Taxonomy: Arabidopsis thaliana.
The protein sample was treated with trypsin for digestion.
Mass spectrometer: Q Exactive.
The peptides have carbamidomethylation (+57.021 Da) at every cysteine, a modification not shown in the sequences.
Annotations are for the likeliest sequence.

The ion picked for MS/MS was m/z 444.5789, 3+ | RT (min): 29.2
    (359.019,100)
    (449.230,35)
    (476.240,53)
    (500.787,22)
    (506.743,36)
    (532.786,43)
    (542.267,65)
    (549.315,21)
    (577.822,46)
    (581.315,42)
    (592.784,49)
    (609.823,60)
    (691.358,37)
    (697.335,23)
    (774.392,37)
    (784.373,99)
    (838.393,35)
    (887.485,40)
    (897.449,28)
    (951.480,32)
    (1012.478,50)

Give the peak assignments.
691.358 [y(5)] | 838.393 [y(6)] | 951.480 [y(7)] | 476.240 [y(7)++] | 532.786 [y(8)++] | 581.315 [y(9)++] | 609.823 [y(10)++] | 774.392 [y(6)-CH4SO] | 887.485 [y(7)-CH4SO] | 500.787 [y(8)-CH4SO++] | 549.315 [y(9)-CH4SO++] | 577.822 [y(10)-CH4SO++] | 1012.478 [b(9)-NH3]

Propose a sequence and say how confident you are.
  IGPLLM[+15.9949]QMEKR - 0.85
  IGPLLMQM[+15.9949]EKR - 0.15
The peaks do not settle the modification site.